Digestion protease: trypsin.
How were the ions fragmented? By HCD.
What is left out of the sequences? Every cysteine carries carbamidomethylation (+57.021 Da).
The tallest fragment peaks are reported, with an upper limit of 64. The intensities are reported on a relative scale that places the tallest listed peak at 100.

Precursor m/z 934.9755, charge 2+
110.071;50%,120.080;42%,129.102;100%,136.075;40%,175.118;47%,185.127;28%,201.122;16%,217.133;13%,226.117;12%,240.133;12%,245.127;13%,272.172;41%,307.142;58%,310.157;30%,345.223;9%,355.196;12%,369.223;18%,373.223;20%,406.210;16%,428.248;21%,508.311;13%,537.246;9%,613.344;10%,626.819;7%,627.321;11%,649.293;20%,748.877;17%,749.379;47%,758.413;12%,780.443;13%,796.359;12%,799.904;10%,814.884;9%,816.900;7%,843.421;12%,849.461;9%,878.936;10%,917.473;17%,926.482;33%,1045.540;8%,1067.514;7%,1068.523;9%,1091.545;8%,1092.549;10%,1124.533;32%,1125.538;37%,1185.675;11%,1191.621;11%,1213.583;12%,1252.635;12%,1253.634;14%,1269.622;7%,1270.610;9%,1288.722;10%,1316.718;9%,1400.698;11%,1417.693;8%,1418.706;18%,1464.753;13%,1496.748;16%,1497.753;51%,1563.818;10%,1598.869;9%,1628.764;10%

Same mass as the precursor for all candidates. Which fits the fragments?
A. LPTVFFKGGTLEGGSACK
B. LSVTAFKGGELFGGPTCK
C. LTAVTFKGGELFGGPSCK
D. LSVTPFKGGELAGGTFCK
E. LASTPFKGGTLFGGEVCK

Candidate E: LASTPFKGGTLFGGEVCK. Matched b and y ions per candidate: 1 for A, 2 for B, 1 for C, 2 for D and 11 for E.

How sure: 99%
Peaks accounted for:
120.080 → Imm-F
129.102 → y1-H2O
185.127 → b2
307.142 → y2
355.196 → b4-H2O
373.223 → PFK internal
406.210 → y3
626.819 → y12++
649.293 → y6
748.877 → y14++
796.359 → y7
1067.514 → y10
1068.523 → y10 M+1
1124.533 → y11
1125.538 → y11 M+1
1252.635 → y12
1253.634 → y12 M+1
1496.748 → y14